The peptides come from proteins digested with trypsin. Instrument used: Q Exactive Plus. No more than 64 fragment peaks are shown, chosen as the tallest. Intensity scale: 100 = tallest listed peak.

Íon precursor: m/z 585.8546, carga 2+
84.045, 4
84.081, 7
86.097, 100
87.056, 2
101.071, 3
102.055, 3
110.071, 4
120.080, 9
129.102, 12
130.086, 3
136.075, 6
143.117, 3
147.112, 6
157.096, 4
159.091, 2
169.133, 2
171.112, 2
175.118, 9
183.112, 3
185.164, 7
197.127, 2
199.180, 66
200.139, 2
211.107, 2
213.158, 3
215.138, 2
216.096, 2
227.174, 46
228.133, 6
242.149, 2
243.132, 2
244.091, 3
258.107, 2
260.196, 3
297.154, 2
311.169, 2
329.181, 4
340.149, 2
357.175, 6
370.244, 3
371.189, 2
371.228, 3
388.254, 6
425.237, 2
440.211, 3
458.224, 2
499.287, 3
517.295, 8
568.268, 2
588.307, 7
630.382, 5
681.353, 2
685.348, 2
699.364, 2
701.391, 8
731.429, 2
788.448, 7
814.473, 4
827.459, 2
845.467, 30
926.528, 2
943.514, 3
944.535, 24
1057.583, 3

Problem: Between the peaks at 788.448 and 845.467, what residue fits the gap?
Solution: That is a gap of 57.019, so it matches glycine (G) (residue mass 57.021).

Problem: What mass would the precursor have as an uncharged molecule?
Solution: M = (m/z − 1.00728) × 2 = 1169.695 Da.

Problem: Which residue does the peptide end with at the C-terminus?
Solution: K, that is, lysine.

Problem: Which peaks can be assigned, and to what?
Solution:
* 86.097 = Imm-L/I
* 199.180 = a_2
* 227.174 = b_2
* 845.467 = y_8
* 944.535 = y_9
* 129.102 = y_1-H2O
* 517.295 = y_4
* 84.081 = Imm-K-NH3
* 788.448 = y_7
* 185.164 = internal LV-CO
* 147.112 = y_1
* 388.254 = y_3
* 630.382 = y_5
* 84.045 = Imm-E-H2O
* 157.096 = internal VG
* 329.181 = internal GGTI
* 130.086 = y_1-NH3
* 371.228 = y_3-NH3
* 102.055 = Imm-E
* 370.244 = y_3-H2O
* 101.071 = Imm-Q
* 260.196 = y_2
* 499.287 = y_4-H2O
* 213.158 = internal LV
* 827.459 = y_8-H2O
* 371.189 = internal IEQ
* 197.127 = internal TI-H2O
* 243.132 = internal IE
* 215.138 = internal TI
* 731.429 = y_6
* 258.107 = internal EQ
* 216.096 = internal GGT
* 242.149 = internal QL
* 926.528 = y_9-H2O

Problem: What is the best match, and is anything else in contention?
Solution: LLVGGTIEQLK, 90%

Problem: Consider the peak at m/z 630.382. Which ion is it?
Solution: Identity of m/z 630.382: y_5 - the last 5 residues (IEQLK), charge 1+.

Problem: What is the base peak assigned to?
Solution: The signal at m/z 86.097 is annotated Imm-L/I: the immonium ion of leucine or isoleucine.